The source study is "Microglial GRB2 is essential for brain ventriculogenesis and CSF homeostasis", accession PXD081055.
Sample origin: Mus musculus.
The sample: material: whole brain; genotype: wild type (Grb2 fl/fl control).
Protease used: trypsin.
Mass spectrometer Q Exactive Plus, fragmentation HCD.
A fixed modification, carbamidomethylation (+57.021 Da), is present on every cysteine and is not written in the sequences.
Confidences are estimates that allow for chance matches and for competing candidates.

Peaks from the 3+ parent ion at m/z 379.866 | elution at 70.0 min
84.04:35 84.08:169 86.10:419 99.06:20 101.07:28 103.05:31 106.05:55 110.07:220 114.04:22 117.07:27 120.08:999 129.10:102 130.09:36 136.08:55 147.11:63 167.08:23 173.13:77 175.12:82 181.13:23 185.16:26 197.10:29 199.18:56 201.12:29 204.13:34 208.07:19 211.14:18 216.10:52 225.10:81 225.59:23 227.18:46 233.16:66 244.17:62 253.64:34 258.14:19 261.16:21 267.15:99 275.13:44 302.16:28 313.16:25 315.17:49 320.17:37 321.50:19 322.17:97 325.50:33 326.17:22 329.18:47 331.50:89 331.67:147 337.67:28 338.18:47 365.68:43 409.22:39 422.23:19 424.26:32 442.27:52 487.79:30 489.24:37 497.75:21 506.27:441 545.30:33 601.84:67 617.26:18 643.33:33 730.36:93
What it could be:
1) FFLSHPAYR	99%
Modified residues: none; Chemical formula: C56H76N14O12; Explained intensity: 64%; Bond coverage: 7 of 8; Precursor neutral mass: 1136.576 Da; Order not shown by the fragments: none
Identified fragments:
86.10,imm. L/I
110.07,imm. H
120.08,imm. F
136.08,imm. Y
173.13,internal LS-28
175.12,y1
197.10,internal SH-28
201.12,internal LS
225.10,internal SH
233.16,internal FL-28
253.64,y4(2+)
261.16,internal FL
267.15,a2
320.17,y2-18
322.17,y5(2+)
338.18,y2
365.68,y6(2+)
409.22,y3
422.23,y7(2+)
489.24,y4-17
506.27,y4
643.33,y5
730.36,y6